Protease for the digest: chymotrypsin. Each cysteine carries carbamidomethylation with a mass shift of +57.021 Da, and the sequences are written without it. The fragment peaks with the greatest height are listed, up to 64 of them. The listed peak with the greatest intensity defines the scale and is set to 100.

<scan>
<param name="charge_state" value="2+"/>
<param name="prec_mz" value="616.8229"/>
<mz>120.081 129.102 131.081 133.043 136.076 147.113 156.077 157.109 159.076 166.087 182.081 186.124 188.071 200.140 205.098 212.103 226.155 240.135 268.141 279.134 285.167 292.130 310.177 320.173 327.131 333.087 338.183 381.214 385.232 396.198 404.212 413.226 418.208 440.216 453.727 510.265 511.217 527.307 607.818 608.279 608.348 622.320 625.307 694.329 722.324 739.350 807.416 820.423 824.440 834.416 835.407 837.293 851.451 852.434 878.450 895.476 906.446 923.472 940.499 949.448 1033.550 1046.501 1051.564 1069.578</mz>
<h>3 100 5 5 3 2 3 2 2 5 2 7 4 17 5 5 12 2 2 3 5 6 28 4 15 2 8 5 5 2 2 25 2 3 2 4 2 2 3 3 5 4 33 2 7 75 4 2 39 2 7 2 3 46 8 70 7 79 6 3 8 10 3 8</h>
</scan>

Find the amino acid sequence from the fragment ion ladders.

The 2+ precursor at m/z 616.8229 corresponds to a neutral mass of 1231.631 Da.

With water plus a proton (19.018) as the starting point, the y ladder from the C-terminus reads:
y1 182.081: +163.063 = Y
y2 310.177: +128.096 = K
y3 381.214: +71.037 = A
y5 608.348: +227.134 = tentatively A + R, or L/I + N, or Q + V, order unknown
y7 820.423: +212.075 = tentatively D + P, order unknown
Beyond the last y ion, up to the whole peptide (MH+): 412.22 = a gap, not read here

The b-ion series, read from the N-terminus, with a start of 1.007 (one proton):
b2 285.167: +284.160 = tentatively Q + R, order unknown
b3 413.226: +128.059 = Q
b5 625.307: +212.081 = tentatively D + P, order unknown
b6 739.350: +114.043 = N
b7 852.434: +113.084 = L/I
b8 923.472: +71.038 = A
b9 1051.564: +128.092 = K
Step from the final b ion to the whole peptide (MH+ - H2O): 163.06 = Y

That gives [gap 284.160]Q[gap 212.081]NLAKY; these steps do not settle the rest. L is written for L/I.

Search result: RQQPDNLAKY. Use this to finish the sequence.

The gap of 284.160 is RQ, calculated 284.160.
The gap of 212.081 is PD, calculated 212.080.
Whole peptide: calculated 1231.631 Da, measured 1231.631.

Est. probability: 99%
Peak assignments:
136.08 imm(Y)
182.08 y1+
200.14 internal AK
268.14 b2-NH3+
285.17 b2+
310.18 y2+
327.13 internal PDN
381.21 y3+
385.23 a3+
396.20 b3-NH3+
413.23 b3+
418.21 b7-NH3++
440.22 internal PDNL
453.73 b8-NH3++
607.82 precursor-H2O++
608.28 b5-NH3+
608.35 y5+
625.31 b5+
722.32 b6-NH3+
739.35 b6+
820.42 y7+
824.44 a7+
834.42 b7-H2O+
835.41 b7-NH3+
852.43 b7+
895.48 a8+
906.45 b8-NH3+
923.47 b8+
1033.55 b9-H2O+
1051.56 b9+